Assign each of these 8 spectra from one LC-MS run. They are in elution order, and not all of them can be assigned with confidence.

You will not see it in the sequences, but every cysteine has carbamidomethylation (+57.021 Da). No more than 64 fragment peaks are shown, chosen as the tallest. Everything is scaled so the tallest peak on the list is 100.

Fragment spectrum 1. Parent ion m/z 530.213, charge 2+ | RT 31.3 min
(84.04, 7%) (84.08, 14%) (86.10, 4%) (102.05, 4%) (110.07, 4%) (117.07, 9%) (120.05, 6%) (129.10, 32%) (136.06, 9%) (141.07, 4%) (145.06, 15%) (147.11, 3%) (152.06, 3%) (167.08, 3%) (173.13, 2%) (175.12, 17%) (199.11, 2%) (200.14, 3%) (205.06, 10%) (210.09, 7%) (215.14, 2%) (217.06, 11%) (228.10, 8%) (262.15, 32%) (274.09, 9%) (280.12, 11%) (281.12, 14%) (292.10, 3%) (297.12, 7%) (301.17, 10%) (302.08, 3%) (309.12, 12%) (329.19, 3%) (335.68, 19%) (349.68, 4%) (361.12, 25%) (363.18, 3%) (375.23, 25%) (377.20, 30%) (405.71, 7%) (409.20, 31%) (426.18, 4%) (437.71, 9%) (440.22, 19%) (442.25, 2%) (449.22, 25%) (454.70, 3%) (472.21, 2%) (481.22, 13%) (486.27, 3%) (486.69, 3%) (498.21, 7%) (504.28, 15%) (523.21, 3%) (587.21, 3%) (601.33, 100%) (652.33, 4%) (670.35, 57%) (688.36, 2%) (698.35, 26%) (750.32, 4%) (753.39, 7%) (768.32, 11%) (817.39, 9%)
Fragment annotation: 175.12 [y1], 262.15 [y2], 375.23 [y3], 504.28 [y4], 601.33 [y5], 301.17 [y5 2+], 768.32 [y6], 486.69 [y8 2+], 145.06 [b2], 292.10 [b3], 486.27 [y4-H2O], 670.35 [y6-H3PO4], 750.32 [y6-H2O], 335.68 [y6-H3PO4 2+], 817.39 [y7-H3PO4], 409.20 [y7-H3PO4 2+], 437.71 [y8-H3PO4 2+], 454.70 [y8-CH4SO 2+], 228.10 [b3-CH4SO], 274.09 [b3-H2O], 361.12 [b4-H3PO4], 587.21 [b6-H3PO4], 117.07 [a2], 481.22 [p-H3PO4 2+], 498.21 [p-CH4SO 2+], 205.06 [int GM[+15.9949]], 84.04 [imm E-H2O], 86.10 [imm L/I], 102.05 [imm E]
Candidates, best first:
  SGM[+15.9949]S[+79.9663]PELSR | secure

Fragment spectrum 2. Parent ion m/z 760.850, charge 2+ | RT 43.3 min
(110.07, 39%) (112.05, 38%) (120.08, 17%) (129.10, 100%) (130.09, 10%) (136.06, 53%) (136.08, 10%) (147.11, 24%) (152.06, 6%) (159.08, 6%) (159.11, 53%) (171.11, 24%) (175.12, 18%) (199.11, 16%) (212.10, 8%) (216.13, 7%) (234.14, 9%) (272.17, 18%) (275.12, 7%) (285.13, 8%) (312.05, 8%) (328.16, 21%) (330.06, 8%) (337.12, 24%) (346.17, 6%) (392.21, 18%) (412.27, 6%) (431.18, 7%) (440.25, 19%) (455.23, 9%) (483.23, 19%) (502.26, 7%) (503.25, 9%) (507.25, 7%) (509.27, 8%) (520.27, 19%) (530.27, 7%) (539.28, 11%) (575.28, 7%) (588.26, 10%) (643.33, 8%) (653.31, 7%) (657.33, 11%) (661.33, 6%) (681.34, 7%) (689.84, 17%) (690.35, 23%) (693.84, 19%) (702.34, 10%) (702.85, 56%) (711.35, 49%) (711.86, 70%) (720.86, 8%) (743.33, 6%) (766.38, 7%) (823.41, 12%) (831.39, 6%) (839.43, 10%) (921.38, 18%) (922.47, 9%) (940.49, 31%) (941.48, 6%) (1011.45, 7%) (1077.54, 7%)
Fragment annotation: 147.11 [y1], 234.14 [y2], 392.21 [y4], 520.27 [y5], 657.33 [y6], 588.26 [y10 2+], 199.11 [b2], 346.17 [b3], 483.23 [b4], 129.10 [y1-H2O], 130.09 [y1-NH3], 216.13 [y2-H2O], 502.26 [y5-H2O], 503.25 [y5-NH3], 839.43 [y8-H3PO4], 1077.54 [y10-H3PO4], 539.28 [y10-H3PO4 2+], 661.33 [y12-H3PO4 2+], 328.16 [b3-H2O], 766.38 [b7-H3PO4], 171.11 [a2], 455.23 [a4], 711.86 [p-H3PO4 2+], 110.07 [imm H], 120.08 [imm F]
Candidates, best first:
  TPFHTS[+79.9663]LHQGTSK | probable
  TPFHT[+79.9663]SLHQGTSK | outside chance
Localization is not certain.

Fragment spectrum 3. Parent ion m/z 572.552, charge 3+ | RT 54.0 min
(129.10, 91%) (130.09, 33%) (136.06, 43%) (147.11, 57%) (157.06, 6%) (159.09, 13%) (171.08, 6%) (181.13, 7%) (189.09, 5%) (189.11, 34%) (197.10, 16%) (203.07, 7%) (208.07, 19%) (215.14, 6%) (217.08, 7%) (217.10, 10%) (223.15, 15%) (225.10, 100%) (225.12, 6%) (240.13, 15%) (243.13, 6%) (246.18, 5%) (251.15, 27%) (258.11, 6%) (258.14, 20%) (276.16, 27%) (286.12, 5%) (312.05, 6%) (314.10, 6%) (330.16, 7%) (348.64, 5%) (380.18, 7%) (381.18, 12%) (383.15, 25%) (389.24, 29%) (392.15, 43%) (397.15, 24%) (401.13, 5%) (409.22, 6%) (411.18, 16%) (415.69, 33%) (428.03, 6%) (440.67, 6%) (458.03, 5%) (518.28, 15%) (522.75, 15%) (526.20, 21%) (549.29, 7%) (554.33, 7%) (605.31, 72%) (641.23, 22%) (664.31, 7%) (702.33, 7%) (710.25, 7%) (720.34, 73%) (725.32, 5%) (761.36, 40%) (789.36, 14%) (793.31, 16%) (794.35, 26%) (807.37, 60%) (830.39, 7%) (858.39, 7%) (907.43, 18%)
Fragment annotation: 147.11 [y1], 276.16 [y2], 389.24 [y3], 518.28 [y4], 605.31 [y5], 720.34 [y6], 807.37 [y7], 225.10 [b2], 411.18 [b3], 526.20 [b4], 641.23 [b5], 129.10 [y1-H2O], 130.09 [y1-NH3], 258.14 [y2-H2O], 702.33 [y6-H2O], 789.36 [y7-H2O], 710.25 [b6-H3PO4], 197.10 [a2], 171.08 [int TS-H2O], 189.09 [int TS], 203.07 [int SD], 215.14 [int EL-CO], 217.08 [int SE], 243.13 [int EL], 330.16 [int SEL], 159.09 [imm W]
Candidates, best first:
  SHWDDS[+79.9663]TSDSELEK | probable
  SHWDDST[+79.9663]SDSELEK | outside chance
Localization is not certain.

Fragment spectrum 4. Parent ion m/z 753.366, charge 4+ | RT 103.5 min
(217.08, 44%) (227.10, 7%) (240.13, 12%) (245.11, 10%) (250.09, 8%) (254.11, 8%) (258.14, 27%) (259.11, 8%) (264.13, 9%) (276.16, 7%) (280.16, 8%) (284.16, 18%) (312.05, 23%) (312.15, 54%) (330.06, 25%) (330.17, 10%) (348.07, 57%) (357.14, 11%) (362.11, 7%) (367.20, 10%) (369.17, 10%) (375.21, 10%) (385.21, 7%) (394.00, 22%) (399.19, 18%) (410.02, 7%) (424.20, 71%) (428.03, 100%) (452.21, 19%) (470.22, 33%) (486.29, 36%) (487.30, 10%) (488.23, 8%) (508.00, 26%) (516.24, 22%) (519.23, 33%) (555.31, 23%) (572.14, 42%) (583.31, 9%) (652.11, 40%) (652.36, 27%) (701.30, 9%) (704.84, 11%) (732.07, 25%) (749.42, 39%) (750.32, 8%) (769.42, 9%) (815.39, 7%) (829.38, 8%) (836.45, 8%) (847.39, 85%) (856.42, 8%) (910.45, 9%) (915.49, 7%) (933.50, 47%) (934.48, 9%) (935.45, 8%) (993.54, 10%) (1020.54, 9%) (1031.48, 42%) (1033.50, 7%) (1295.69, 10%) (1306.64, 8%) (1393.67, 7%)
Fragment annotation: 276.16 [y2], 486.29 [y4], 847.39 [y7], 424.20 [y7 2+], 1031.48 [y9], 516.24 [y9 2+], 217.08 [b2], 330.17 [b3], 488.23 [b5], 258.14 [y2-H2O], 555.31 [y5-H3PO4], 652.36 [y6-H3PO4], 749.42 [y7-H3PO4], 829.38 [y7-H2O], 375.21 [y7-H3PO4 2+], 836.45 [y8-H3PO4], 933.50 [y9-H3PO4], 1020.54 [y10-H3PO4], 312.15 [b3-H2O], 399.19 [b4-H2O], 470.22 [b5-H2O], 362.11 [int PPS[+79.9663]], 369.17 [int SPSP], 385.21 [int SPSL]
Candidates, best first:
  DTISAVSGGKLS[+79.9663]PSKSPSLSPSPPS[+79.9663]PLEK | uncertain
  DTISAVSGGKLSPSKS[+79.9663]PSLSPSPPS[+79.9663]PLEK | outside chance
  DTISAVS[+79.9663]GGKLSPSKSPSLSPSPPS[+79.9663]PLEK | outside chance
  DTISAVSGGKLSPSKSPSLS[+79.9663]PSPPS[+79.9663]PLEK | outside chance
Localization is not certain.

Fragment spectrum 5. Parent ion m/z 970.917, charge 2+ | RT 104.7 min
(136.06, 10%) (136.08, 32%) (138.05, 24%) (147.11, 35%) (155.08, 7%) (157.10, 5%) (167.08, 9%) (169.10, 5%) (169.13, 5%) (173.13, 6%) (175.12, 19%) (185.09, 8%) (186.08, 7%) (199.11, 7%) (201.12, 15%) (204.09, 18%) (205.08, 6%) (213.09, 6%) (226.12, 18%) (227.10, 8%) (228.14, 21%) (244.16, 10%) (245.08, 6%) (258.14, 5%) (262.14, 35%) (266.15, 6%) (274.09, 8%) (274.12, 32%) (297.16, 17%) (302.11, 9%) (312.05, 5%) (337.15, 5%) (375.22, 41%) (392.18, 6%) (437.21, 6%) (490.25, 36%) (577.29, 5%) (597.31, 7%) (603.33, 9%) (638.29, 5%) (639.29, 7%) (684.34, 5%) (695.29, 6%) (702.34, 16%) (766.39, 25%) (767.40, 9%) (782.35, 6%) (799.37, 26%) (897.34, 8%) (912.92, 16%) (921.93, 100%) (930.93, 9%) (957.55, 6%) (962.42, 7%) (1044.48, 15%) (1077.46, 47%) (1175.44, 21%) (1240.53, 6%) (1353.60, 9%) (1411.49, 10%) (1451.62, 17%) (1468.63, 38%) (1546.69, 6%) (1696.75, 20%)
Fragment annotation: 147.11 [y1], 262.14 [y2], 375.22 [y3], 490.25 [y4], 603.33 [y5], 766.39 [y6], 1044.48 [y8], 1546.69 [y14], 228.14 [b2], 695.29 [b7], 897.34 [b9], 1175.44 [b11], 297.16 [b3-H3PO4], 597.31 [b7-H3PO4], 684.34 [b8-H3PO4], 799.37 [b9-H3PO4], 1077.46 [b11-H3PO4], 1240.53 [b12-H3PO4], 1353.60 [b13-H3PO4], 1468.63 [b14-H3PO4], 1696.75 [b16-H3PO4], 921.93 [p-H3PO4 2+], 157.10 [int GV], 392.18 [int DYL], 136.08 [imm Y]
Candidates, best first:
  RAS[+79.9663]GSGVSDYDYLDLDK | probable
  RASGS[+79.9663]GVSDYDYLDLDK | outside chance
Localization is not certain.

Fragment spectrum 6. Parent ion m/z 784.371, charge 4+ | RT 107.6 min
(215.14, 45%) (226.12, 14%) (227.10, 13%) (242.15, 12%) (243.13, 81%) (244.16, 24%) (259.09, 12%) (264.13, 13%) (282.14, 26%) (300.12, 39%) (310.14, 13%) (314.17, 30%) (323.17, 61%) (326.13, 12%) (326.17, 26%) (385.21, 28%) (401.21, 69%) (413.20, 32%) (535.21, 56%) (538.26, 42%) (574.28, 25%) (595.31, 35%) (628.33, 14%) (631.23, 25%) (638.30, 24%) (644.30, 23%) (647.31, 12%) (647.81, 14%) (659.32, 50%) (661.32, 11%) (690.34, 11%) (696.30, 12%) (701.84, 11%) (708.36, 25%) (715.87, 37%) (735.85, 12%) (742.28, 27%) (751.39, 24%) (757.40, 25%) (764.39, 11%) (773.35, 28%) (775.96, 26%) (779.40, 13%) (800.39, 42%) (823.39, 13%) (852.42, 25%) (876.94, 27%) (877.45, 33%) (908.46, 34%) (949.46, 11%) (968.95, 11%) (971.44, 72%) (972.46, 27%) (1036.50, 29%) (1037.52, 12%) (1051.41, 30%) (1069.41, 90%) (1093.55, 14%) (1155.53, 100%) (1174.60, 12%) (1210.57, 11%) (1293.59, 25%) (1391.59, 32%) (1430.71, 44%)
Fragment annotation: 401.21 [y3], 742.28 [y6], 1069.41 [y9], 535.21 [y9 2+], 1391.59 [y12], 696.30 [y12 2+], 243.13 [b2], 314.17 [b3], 595.31 [b6], 779.40 [b8], 1093.55 [b12], 644.30 [y6-H3PO4], 773.35 [y7-H3PO4], 971.44 [y9-H3PO4], 1051.41 [y9-H2O], 1293.59 [y12-H3PO4], 647.31 [y12-H3PO4 2+], 972.46 [y18-H3PO4 2+], 215.14 [a2], 264.13 [int PPS-H2O], 282.14 [int PPS], 323.17 [int PPQ], 385.21 [int SPSL], 647.81 [y12-H3PO4 2+ M+1]
Candidates, best first:
  LEAPPSPSLGSGLGTEHLPPQPTESSS[+79.9663]PER | uncertain
  LEAPPSPSLGSGLGTEHLPPQPTES[+79.9663]SSPER | outside chance
  LEAPPSPSLGSGLGTEHLPPQPTESS[+79.9663]SPER | outside chance
Localization is not certain.

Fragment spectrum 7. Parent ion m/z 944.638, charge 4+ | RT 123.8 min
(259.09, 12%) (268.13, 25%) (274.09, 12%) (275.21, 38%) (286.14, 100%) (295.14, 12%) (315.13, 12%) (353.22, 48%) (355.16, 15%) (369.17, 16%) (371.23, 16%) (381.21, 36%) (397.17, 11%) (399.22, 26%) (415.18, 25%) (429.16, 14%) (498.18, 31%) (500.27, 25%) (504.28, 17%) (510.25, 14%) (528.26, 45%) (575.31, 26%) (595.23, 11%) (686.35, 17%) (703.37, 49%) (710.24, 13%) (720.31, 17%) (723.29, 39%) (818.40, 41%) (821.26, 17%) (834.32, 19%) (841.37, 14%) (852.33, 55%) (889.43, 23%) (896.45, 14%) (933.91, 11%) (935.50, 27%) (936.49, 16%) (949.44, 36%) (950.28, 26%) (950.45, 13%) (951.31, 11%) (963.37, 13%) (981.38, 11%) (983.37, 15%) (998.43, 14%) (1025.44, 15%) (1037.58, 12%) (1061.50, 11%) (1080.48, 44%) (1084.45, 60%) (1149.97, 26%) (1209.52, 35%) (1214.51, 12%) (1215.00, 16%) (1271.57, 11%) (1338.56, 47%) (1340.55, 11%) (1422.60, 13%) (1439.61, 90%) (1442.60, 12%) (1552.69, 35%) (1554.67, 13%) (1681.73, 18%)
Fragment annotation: 275.21 [y2], 504.28 [y4], 575.31 [y5], 703.37 [y6], 818.40 [y7], 949.44 [y8], 1080.48 [y9], 1209.52 [y10], 1338.56 [y11], 1439.61 [y12], 720.31 [y12 2+], 1552.69 [y13], 1681.73 [y14], 841.37 [y14 2+], 933.91 [y16 2+], 998.43 [y17 2+], 1084.45 [y19 2+], 1149.97 [y20 2+], 286.14 [b3], 399.22 [b4], 528.26 [b5], 686.35 [y6-NH3], 268.13 [b3-H2O], 381.21 [b4-H2O], 510.25 [b5-H2O], 1025.44 [b10-H3PO4], 371.23 [a4], 500.27 [a5], 259.09 [int EE], 315.13 [int ENA], 355.16 [int PQE], 429.16 [int PDTD]
Candidates, best first:
  EGVIEPDTDS[+79.9663]PQEMGDENAEITEEMMDQANDKK | probable
  EGVIEPDT[+79.9663]DSPQEMGDENAEITEEMMDQANDKK | outside chance
Localization is not certain.

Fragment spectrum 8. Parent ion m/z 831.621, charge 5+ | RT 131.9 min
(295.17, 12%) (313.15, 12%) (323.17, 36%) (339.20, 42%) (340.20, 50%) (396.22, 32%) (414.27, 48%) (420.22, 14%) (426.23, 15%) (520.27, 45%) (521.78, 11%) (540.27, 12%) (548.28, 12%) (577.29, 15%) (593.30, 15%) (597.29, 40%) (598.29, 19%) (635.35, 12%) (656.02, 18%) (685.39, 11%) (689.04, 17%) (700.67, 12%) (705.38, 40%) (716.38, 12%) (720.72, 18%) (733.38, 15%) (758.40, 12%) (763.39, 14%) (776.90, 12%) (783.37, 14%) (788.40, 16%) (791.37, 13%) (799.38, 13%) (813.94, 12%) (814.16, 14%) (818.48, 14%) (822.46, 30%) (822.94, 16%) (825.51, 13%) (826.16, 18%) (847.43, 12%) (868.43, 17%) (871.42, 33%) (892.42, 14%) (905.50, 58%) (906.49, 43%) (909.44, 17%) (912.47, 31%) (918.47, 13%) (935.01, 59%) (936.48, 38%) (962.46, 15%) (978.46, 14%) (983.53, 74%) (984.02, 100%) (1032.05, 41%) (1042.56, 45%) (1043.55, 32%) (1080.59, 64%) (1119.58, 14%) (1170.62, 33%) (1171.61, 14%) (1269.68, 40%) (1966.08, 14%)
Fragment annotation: 414.27 [y4], 705.38 [y7], 818.48 [y8], 905.50 [y9], 1042.56 [y10], 521.78 [y10 2+], 1170.62 [y11], 1269.68 [y12], 635.35 [y12 2+], 822.46 [y15 2+], 935.01 [y17 2+], 1966.08 [y18], 983.53 [y18 2+], 656.02 [y18 3+], 1032.05 [y19 2+], 1080.59 [y20 2+], 720.72 [y20 3+], 396.22 [b4], 577.29 [y11-NH3 2+], 813.94 [y15-NH3 2+], 918.47 [b9-NH3], 323.17 [int PPQ], 340.20 [int PNK], 420.22 [int PPPQ], 426.23 [int PSLQ], 540.27 [int PSLQN], 548.28 [int PPPQQ], 597.29 [int PSLQNG], 984.02 [y18 2+ M+1]
Candidates, best first:
  NAPLPSLQNGPNT[+79.9663]PNKPSSPPPPQQFVVQHSLFGSPVAK | outside chance
  NAPLPS[+79.9663]LQNGPNTPNKPSSPPPPQQFVVQHSLFGSPVAK | outside chance
  NAPLPSLQNGPNTPNKPSS[+79.9663]PPPPQQFVVQHSLFGSPVAK | outside chance
  NAPLPSLQNGPNTPNKPS[+79.9663]SPPPPQQFVVQHSLFGSPVAK | outside chance
Localization is not certain.

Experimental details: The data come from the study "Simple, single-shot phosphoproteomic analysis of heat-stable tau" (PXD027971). The study's record names Macaca mulatta and Rattus norvegicus. The study develops an antibody-free, single-shot LC-MS/MS method to profile phosphorylation across the whole heat-stable tau protein, first in young versus aged rat frontal cortex and then in rhesus macaque prefrontal cortex. Macaques of different ages, young (<18 years) and aged (>18 years), including an aged animal with known low tau phosphorylation, were analysed. Each sample was run as total lysate and after TiO2 phosphopeptide enrichment, using either DTT or TCEP reduction. Conditions of this sample: material: dorsolateral prefrontal cortex; time: 7 years of age; age group: young; extract: heat-stable fraction, TiO2 phosphopeptide enrichment. Digestion enzyme: trypsin. Recorded on Q Exactive.